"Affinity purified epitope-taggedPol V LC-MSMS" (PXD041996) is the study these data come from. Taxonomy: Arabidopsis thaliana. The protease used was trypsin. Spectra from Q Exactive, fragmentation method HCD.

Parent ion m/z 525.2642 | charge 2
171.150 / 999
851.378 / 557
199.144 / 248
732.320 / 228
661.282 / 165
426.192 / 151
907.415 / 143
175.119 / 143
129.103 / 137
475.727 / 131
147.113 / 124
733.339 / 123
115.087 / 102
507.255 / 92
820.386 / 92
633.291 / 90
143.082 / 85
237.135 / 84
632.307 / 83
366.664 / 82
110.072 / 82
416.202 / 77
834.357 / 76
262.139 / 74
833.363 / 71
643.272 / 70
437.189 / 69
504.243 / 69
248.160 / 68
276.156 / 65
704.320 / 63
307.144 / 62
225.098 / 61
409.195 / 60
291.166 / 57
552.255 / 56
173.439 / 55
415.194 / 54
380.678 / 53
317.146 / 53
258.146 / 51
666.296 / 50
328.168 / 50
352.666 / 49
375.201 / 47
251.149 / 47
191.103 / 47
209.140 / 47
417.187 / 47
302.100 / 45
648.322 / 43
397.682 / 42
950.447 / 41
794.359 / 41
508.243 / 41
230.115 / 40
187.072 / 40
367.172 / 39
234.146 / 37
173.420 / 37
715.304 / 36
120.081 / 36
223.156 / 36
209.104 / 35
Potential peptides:
* VVGGANHSHAT | 0.90
Molecular formula: C43H68N16O15 | Error: +8.4 ppm | Share of listed intensity explained: 45% | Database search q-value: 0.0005 | Specificity: one end was not made by the enzyme | Order taken from the database: G4-A5, S8-H9, A10-T11
Fragment annotation:
y2: 191.103
y4: 415.194
y5: 552.255
y6: 666.296
y8: 794.359
y8^2: 397.682
y9: 851.378
y9^2: 426.192
y10: 950.447
y10^2: 475.727
b2: 199.144
y9-H2O: 833.363
y9-NH3: 834.357
y9-H2O^2: 417.187
a2: 171.150
internal-HA: 209.104
internal-HS: 225.098
imm(H): 110.072